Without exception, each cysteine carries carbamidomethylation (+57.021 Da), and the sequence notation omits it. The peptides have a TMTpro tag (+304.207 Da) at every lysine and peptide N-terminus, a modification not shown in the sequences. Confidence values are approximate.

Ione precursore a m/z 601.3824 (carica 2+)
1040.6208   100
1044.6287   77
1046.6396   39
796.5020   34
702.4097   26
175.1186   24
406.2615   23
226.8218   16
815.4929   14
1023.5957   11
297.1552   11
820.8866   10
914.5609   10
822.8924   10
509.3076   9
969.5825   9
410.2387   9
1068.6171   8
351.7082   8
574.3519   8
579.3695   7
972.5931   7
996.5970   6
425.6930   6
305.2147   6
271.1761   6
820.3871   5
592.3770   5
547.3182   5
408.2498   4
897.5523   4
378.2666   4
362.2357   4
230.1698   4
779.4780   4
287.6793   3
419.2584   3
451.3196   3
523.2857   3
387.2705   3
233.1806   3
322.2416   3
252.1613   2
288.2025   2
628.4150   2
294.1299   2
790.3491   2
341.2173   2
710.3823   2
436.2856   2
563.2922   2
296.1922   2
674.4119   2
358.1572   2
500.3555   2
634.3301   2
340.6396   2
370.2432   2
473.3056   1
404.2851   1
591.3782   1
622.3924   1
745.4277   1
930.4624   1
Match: TPAQIVIR
Conf.: 99%
Runners-up: none
Precursor mass error: -1.0 ppm
Backbone bonds with an ion: 6 of 7
Fragment assignments:
1040.6208   100 (?)
1044.6287   77 (?)
1046.6396   39 (?)
796.5020   34 (y7)
702.4097   26 (b4)
175.1186   24 (y1)
406.2615   23 (b1)
226.8218   16 (?)
815.4929   14 (b5)
1023.5957   11 (?)
297.1552   11 (int(PAQ))
820.8866   10 (?)
914.5609   10 (b6)
822.8924   10 (?)
509.3076   9 (int(PAQIV))
969.5825   9 (?)
410.2387   9 (int(PAQI))
1068.6171   8 (?)
351.7082   8 (?)
574.3519   8 (b3)
579.3695   7 (?)
972.5931   7 (?)
996.5970   6 (?)
425.6930   6 (?)
305.2147   6 (cleaved tag)
271.1761   6 (y2-NH3)
820.3871   5 (?)
592.3770   5 (prec-H2O 2+)
547.3182   5 (?)
408.2498   4 (?)
897.5523   4 (?)
378.2666   4 (a1)
362.2357   4 (?)
230.1698   4 (?)
779.4780   4 (y7-NH3)
287.6793   3 (?)
419.2584   3 (?)
451.3196   3 (?)
523.2857   3 (?)
387.2705   3 (y3)
233.1806   3 (?)
322.2416   3 (?)
252.1613   2 (?)
288.2025   2 (y2)
628.4150   2 (y5)
294.1299   2 (?)
790.3491   2 (?)
341.2173   2 (int(QIV))
710.3823   2 (?)
436.2856   2 (?)
563.2922   2 (?)
296.1922   2 (?)
674.4119   2 (a4)
358.1572   2 (?)
500.3555   2 (y4)
634.3301   2 (?)
340.6396   2 (?)
370.2432   2 (y3-NH3)
473.3056   1 (?)
404.2851   1 (?)
591.3782   1 (?)
622.3924   1 (int(PAQIVI))
745.4277   1 (?)
930.4624   1 (?)

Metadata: Peptides were produced with trypsin as the protease. Instrument | Orbitrap Fusion Lumos.